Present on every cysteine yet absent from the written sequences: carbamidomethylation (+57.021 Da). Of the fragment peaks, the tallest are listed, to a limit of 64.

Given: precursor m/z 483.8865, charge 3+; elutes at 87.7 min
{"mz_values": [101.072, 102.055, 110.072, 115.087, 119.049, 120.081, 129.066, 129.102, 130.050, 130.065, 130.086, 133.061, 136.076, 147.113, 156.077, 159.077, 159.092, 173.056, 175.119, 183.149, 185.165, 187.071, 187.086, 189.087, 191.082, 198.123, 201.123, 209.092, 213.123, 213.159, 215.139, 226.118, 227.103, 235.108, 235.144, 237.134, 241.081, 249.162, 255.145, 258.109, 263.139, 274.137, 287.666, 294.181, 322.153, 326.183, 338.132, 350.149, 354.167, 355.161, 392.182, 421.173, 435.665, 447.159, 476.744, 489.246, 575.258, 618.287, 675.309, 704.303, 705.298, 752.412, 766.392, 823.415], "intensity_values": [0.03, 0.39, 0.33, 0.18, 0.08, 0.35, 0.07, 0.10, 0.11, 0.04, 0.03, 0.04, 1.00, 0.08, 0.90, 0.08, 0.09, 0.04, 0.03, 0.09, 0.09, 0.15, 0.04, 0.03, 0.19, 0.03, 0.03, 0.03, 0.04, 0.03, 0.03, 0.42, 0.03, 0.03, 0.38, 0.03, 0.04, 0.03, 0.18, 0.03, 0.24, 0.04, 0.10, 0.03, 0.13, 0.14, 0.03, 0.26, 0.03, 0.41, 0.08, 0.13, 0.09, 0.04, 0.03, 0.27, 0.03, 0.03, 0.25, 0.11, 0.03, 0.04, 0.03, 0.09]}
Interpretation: YWPQEAGEYAVH - near certain, 99%
Theoretical neutral mass: 1448.6361 Da | Mass error: +1.1 ppm | Explained intensity: 65% | Backbone bonds with an ion: 9 of 11 | Source protein: Filamin-A (FLNA, P21333) | Residues: 635-646 | Species: Homo sapiens | Neutral mass: 1448.638 Da | Stretches of unproven order: Y1-W2, P3-Q4
Annotation: 101.072 is Imm-Q; 102.055 is Imm-E; 110.072 is Imm-H; 129.066 is int(AG); 136.076 is Imm-Y; 156.077 is y1; 159.077 is int(GE-CO); 159.092 is Imm-W; 187.071 is int(GE); 198.123 is int(PQ-CO); 226.118 is int(PQ); 235.108 is int(YA); 237.134 is y2-H2O; 255.145 is y2; 258.109 is int(QE); 322.153 is a2; 326.183 is y3; 350.149 is b2; 355.161 is int(PQE); 421.173 is int(AGEY); 489.246 is y4; 575.258 is b4; 618.287 is y5; 675.309 is y6; 704.303 is b5

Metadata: The specimen is from Homo sapiens. Sample details: material: peripheral blood mononuclear cell nuclear extract; treatment: none (nuclear proteome); extract: nuclear extract, FASP digest; method: label-free, SAX fractionation; fraction: SAX pH 4. Fragmentation by HCD.